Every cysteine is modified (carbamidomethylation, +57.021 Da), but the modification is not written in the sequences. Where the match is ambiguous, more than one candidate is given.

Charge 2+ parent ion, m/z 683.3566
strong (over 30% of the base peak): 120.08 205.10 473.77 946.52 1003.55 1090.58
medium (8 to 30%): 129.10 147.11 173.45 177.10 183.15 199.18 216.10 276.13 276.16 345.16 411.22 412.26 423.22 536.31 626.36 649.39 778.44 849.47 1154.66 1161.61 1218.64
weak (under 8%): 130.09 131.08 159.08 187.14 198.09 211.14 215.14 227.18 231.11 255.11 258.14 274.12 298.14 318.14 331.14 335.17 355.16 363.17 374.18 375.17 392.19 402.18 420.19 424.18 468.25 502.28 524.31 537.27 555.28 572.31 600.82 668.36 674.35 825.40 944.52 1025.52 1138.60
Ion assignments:
120.08	F immonium
129.10	y(1)-H2O
130.09	y(1)-NH3
131.08	int. AS-CO
147.11	y(1)
159.08	int. AS
177.10	a(2)
198.09	int. GAS-H2O
199.18	int. LL-CO
205.10	b(2)
216.10	int. GAS
227.18	int. LL
258.14	y(2)-H2O
276.13	b(3)
276.16	y(2)
298.14	int. PAE
335.17	a(4)
345.16	b(4)-H2O
355.16	int. GPAE
363.17	b(4)
392.19	a(5)
402.18	b(5)-H2O
411.22	int. PAEL
420.19	b(5)
423.22	y(3)
473.77	y(8)++
502.28	y(9)++
524.31	int. PAELL
536.31	y(4)
572.31	y(11)-H2O++
600.82	y(12)-H2O++
649.39	y(5)
674.35	parent-H2O++
778.44	y(6)
849.47	y(7)
946.52	y(8)
1003.55	y(9)
1161.61	y(11)
1218.64	y(12)
Best candidate: FGASGPAELLFEK, probability 99%
Elemental formula: C64H96N14O19; Explained intensity: 74%; Bond coverage: 12 of 12; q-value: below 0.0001; Neutral mass: 1364.699 Da

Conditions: The study's record names Sulfurospirillum multivorans and Sulfurospirillum cavolei NBRC 109482. Experimental condition: material: cells; extract: crude extract, short SDS gel cleanup. Enzyme used for proteolysis: trypsin. Spectra were recorded on Orbitrap Fusion using HCD fragmentation.